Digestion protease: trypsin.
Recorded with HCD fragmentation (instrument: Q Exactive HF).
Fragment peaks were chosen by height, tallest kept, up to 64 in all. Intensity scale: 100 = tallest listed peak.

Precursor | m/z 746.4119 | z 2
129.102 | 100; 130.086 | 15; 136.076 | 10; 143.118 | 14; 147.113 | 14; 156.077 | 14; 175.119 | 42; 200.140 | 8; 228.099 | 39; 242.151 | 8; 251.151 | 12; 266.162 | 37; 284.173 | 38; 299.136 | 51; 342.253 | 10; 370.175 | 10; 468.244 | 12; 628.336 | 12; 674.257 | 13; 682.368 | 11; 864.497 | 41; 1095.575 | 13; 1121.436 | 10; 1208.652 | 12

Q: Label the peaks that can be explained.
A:
y1 147.11
y2 284.17
y7 864.50
y12(2+) 682.37
b2 200.14
b6 628.34
b10 1095.58
b11 1208.65
y1-18 129.10
y1-17 130.09
y2-18 266.16
internal AGL 242.15
internal PLEQ 468.24

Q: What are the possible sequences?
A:
1. KAGLEEPLEQIHK 0.99

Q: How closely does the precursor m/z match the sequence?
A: Theoretical m/z = 746.4119, thus error = 0.0 ppm.